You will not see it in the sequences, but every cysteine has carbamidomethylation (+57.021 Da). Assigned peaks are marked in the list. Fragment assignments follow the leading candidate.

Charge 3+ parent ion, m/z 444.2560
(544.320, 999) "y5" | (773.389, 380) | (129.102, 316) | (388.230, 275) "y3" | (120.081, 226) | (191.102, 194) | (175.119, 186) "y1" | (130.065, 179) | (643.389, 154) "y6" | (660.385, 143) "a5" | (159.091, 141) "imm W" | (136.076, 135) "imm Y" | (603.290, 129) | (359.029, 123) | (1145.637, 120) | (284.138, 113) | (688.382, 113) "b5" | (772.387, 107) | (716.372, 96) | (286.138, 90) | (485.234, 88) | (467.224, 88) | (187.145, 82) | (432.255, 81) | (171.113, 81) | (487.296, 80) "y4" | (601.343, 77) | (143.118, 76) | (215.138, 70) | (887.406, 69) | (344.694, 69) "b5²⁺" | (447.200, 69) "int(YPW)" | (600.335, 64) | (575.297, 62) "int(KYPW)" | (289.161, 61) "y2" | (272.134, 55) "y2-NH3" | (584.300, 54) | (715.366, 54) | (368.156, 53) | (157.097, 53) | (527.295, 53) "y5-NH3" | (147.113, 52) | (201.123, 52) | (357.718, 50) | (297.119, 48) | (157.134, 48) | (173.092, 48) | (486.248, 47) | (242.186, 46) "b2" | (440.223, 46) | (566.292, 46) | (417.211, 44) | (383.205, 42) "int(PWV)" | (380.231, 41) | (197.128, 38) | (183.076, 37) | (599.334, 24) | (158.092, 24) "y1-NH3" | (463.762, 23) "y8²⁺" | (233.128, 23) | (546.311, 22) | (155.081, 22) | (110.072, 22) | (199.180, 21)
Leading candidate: LKYPWVGVVNR (confident, 99%)
Calculated mass: 1329.7557 Da | Error: -7.2 ppm | Backbone bonds with an ion: 8 of 10 | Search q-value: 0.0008

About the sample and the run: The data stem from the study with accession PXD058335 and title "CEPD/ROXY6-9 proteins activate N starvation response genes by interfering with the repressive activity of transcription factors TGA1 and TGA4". Species of origin: Arabidopsis thaliana. The sample: strain: Col-0; material: root; treatment: biotin 150 µM, 1 h; extract: streptavidin pull-down of biotinylated proteins. The peptides result from digestion with trypsin. Run on Q Exactive HF. Fragments with a clear isotope pattern were recalculated as singly charged ions.